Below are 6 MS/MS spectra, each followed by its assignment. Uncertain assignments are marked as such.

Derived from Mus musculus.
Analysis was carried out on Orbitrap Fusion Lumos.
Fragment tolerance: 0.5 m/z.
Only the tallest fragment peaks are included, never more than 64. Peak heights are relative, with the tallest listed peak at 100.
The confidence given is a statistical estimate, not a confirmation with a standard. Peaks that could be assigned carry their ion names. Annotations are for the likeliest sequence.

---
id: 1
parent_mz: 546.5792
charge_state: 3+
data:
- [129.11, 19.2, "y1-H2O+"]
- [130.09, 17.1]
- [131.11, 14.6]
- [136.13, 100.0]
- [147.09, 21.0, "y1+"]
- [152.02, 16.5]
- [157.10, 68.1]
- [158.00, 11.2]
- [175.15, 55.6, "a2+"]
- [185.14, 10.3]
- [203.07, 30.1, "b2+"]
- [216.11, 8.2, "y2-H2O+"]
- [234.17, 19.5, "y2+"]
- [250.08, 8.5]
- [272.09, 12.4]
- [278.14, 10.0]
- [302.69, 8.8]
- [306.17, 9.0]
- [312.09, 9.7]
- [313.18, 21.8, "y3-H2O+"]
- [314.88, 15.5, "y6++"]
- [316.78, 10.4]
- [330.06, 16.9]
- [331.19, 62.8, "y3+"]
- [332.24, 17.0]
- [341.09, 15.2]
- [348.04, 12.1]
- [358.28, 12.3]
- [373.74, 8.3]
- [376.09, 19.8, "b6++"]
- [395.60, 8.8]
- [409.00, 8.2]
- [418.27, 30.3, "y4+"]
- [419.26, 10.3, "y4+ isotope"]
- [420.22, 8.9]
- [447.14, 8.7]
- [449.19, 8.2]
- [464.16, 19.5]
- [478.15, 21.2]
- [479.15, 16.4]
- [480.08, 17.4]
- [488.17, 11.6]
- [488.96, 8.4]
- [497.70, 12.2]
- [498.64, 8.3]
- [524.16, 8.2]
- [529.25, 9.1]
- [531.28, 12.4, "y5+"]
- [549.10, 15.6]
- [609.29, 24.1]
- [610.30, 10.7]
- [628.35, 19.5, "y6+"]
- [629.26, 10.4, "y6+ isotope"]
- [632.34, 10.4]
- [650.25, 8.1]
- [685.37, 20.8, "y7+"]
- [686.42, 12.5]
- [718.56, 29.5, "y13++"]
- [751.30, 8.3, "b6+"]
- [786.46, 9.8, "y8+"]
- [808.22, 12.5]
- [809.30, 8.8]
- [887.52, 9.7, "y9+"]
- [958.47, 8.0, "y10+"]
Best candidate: SDPY(ph)HATTGPLSPSK [90%]; S(ph)DPYHATTGPLSPSK [5%]

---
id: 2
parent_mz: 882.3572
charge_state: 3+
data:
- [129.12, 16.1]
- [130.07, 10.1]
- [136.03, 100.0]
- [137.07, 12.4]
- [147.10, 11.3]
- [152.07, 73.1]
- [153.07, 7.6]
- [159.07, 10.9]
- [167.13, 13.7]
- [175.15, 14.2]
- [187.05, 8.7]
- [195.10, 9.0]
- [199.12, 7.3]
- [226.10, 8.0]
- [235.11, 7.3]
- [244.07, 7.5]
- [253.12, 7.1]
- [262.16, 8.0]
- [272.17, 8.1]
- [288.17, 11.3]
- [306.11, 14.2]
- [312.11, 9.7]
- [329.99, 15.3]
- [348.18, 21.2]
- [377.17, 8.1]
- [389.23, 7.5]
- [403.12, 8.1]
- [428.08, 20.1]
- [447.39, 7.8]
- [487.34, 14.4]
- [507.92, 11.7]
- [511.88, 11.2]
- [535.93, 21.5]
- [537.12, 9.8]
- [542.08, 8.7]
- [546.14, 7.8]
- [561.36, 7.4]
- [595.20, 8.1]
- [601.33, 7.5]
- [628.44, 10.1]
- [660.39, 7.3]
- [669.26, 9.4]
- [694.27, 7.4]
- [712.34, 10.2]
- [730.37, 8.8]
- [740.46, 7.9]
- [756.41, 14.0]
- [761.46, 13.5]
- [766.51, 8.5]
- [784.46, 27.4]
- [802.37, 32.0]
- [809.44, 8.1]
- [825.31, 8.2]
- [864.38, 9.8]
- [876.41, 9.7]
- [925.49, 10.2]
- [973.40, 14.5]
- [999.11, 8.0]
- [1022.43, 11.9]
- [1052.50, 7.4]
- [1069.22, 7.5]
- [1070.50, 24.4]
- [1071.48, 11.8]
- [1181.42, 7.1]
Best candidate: no confident match

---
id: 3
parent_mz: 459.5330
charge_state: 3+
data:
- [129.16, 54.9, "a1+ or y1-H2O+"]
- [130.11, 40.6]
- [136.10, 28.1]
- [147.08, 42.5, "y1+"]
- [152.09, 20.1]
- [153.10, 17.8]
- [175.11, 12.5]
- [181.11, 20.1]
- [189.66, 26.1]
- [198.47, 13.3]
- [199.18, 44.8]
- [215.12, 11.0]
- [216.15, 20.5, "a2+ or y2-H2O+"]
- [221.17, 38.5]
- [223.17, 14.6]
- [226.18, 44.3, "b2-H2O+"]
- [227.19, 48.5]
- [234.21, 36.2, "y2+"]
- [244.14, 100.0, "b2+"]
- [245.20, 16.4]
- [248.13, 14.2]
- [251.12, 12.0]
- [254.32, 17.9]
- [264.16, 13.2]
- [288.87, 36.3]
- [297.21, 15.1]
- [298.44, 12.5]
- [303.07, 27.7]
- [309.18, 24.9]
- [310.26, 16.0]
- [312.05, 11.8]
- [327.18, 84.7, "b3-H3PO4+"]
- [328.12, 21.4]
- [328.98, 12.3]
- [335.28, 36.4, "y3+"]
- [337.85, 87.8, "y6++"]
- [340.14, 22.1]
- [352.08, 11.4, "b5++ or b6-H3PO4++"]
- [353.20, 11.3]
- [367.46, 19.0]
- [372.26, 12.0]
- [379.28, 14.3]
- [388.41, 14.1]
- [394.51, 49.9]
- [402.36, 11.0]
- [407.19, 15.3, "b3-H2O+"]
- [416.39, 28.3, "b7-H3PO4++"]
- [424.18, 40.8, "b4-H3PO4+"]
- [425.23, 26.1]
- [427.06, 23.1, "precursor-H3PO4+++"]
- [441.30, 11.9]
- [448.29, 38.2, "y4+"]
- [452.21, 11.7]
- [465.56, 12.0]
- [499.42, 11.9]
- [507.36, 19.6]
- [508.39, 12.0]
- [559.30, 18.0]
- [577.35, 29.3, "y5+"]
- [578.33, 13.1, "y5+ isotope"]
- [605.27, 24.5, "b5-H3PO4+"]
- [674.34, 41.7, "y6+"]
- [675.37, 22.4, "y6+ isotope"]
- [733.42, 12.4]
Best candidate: RST(ph)PT(ph)PELTSK [75%]; RS(ph)TPT(ph)PELTSK [25%]

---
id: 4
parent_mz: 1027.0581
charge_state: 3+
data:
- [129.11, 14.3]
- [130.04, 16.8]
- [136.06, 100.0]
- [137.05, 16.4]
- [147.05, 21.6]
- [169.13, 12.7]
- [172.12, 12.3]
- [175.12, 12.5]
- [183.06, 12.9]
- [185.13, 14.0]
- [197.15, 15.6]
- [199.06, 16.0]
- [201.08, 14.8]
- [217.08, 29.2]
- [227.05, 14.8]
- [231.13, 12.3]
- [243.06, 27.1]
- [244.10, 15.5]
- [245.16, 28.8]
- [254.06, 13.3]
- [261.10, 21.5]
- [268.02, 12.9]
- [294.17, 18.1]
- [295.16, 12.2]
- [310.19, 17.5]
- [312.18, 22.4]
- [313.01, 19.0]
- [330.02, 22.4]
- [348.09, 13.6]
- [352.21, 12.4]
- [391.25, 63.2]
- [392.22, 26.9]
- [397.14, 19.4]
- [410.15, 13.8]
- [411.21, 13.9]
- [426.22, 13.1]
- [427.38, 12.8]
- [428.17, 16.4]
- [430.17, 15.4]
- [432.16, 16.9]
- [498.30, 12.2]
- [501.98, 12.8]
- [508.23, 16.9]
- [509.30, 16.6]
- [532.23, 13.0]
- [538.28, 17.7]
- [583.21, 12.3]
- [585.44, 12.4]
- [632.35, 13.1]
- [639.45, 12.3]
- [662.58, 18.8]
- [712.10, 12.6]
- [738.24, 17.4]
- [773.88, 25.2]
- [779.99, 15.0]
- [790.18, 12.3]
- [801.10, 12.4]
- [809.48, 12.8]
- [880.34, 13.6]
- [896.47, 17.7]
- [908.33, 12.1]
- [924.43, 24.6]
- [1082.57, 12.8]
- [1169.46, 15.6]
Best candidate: unassigned

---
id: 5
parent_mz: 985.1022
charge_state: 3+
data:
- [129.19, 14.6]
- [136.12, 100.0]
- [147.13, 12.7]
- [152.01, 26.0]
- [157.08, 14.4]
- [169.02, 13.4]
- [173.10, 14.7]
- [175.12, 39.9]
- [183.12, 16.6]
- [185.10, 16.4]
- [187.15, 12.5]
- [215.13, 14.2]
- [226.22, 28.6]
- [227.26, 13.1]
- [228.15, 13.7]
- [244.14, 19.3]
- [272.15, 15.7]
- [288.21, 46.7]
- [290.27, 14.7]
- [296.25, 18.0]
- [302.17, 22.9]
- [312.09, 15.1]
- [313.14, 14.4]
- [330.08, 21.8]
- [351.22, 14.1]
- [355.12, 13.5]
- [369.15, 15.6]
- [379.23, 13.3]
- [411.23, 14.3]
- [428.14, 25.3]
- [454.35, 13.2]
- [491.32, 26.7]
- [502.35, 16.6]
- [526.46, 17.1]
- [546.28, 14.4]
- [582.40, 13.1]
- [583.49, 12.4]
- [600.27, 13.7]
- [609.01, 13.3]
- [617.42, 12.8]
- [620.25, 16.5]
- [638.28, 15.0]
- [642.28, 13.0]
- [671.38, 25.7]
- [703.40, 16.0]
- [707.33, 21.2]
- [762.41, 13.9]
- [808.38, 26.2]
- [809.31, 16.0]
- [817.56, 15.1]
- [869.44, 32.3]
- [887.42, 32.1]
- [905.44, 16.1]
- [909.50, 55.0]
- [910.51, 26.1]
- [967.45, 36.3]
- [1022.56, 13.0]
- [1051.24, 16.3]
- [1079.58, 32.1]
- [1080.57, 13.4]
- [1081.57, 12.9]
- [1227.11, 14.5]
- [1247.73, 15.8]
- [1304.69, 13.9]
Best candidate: not identified

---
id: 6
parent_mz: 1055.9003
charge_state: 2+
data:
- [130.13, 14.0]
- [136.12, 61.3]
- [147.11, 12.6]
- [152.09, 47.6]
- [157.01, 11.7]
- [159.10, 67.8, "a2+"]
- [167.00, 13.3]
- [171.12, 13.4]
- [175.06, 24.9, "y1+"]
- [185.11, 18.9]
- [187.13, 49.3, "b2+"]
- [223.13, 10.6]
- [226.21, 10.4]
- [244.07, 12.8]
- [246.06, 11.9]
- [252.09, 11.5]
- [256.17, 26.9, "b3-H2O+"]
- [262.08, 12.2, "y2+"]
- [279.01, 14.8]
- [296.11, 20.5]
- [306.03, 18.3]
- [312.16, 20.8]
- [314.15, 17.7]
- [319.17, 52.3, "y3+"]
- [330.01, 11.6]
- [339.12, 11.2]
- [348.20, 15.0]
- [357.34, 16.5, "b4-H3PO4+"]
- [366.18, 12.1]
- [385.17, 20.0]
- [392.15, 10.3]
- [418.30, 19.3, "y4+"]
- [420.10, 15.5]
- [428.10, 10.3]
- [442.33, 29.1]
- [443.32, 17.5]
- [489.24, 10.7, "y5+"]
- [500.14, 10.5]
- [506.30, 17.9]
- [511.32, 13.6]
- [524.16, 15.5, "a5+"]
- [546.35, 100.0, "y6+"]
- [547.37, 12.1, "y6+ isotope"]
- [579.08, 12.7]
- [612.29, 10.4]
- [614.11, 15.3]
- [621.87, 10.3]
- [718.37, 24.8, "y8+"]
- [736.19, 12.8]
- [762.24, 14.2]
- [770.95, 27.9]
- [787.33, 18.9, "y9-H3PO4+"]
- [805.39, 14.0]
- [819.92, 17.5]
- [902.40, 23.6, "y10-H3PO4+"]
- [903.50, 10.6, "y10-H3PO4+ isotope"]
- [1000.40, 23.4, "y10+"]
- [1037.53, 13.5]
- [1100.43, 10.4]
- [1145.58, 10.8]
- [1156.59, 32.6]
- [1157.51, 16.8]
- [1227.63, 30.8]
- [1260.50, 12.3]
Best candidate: SVST(ph)PSEAGSQDS(ph)GDGAVGSR [30%]; SVS(ph)TPSEAGSQDS(ph)GDGAVGSR [25%]; SVSTPS(ph)EAGSQDS(ph)GDGAVGSR [10%]; SVST(ph)PSEAGS(ph)QDSGDGAVGSR [10%]